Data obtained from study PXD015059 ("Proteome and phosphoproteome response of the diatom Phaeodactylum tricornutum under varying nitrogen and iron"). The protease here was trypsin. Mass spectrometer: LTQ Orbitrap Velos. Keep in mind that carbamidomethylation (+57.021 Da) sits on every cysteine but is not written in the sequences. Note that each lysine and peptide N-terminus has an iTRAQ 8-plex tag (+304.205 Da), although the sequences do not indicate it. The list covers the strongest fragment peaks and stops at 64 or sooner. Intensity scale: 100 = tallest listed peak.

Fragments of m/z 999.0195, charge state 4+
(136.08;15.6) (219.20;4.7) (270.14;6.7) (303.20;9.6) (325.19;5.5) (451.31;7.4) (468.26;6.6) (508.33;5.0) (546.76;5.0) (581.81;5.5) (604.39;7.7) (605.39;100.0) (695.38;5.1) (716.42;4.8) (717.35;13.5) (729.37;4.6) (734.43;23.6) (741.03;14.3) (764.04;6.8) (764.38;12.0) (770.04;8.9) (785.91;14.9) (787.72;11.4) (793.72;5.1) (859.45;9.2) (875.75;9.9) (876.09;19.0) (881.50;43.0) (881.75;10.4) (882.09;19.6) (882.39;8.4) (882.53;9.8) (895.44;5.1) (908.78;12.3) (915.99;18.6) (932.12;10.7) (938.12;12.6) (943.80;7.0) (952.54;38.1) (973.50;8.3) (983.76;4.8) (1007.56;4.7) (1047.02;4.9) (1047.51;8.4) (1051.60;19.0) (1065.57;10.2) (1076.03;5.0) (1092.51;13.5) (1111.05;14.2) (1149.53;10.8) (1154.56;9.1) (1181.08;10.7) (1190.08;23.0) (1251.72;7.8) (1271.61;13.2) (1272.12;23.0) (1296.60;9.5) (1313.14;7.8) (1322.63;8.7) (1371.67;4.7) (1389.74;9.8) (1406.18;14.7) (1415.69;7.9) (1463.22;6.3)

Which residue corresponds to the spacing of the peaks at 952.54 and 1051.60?
The distance between the peaks is 99.06, which fits the residue mass of valine (V), 99.07.

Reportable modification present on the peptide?
Yes, modified as follows: oxidation on M15.

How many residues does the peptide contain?
It contains 31 residues.

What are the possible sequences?
EFQADQPTHVLFLDM(ox)GASAYTVSLVAFEPGK
Posterior probability: 99%
Alternative assignments: none

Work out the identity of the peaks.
[(136.08, "immonium Y"), (303.20, "y3^2"), (451.31, "y1"), (508.33, "y2"), (605.39, "y3"), (716.42, "y4-H2O"), (729.37, "b10^2"), (734.43, "y4"), (785.91, "b11^2"), (859.45, "b12^2"), (881.50, "y5"), (895.44, "b5"), (915.99, "b13^2"), (952.54, "y6"), (973.50, "b14^2"), (1047.02, "b15^2"), (1047.51, "b15^2 13C"), (1051.60, "y7"), (1111.05, "b17^2"), (1154.56, "b18^2"), (1190.08, "b19^2"), (1251.72, "y9"), (1271.61, "b20^2"), (1272.12, "b20^2 13C"), (1313.14, "b21-H2O^2"), (1371.67, "b22^2"), (1406.18, "b23-H2O^2"), (1463.22, "b24-NH3^2")]

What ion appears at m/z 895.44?
m/z 895.44 = b5; the first 5 residues (EFQAD), charge 1+.